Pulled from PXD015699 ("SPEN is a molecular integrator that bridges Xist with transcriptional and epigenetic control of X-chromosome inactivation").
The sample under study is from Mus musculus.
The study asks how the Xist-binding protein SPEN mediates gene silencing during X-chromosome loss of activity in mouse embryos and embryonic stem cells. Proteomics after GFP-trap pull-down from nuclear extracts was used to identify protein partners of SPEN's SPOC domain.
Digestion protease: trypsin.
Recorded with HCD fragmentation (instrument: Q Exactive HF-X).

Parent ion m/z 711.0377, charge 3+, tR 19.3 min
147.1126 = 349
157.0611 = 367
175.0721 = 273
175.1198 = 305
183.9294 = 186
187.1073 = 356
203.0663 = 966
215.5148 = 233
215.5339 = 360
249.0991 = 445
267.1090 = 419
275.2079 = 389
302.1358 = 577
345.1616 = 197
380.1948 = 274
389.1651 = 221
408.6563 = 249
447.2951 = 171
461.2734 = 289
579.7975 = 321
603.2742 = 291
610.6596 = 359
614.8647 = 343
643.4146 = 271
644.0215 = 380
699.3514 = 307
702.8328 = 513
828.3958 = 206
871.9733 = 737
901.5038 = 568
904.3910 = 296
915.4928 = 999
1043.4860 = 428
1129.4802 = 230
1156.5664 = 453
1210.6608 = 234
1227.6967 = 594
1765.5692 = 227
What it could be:
1) SDVSGDSKQPTKGNSPVTAKK (prob. 0.90)
Modified residues: none | Molecular formula: C88H151N27O34 | Mass error: -0.2 ppm | Intensity explained: 51% | Cleavages seen: 9 of 20 | Source protein: p21-activated protein kinase-interacting protein 1 (Pak1ip1, Q9DCE5) | Protein positions: 347-367 | Protein's organism: Mus musculus | Measured neutral mass: 2130.091 Da
Explained peaks: 147.1126 y1; 175.0721 a2; 187.1073 internal VS; 203.0663 b2; 275.2079 y2; 302.1358 b3; 389.1651 b4; 447.2951 y4; 610.6596 y18^3+; 643.4146 y6; 871.9733 y17^2+; 901.5038 y9; 904.3910 b9; 915.4928 y18^2+; 1210.6608 y12-NH3; 1227.6967 y12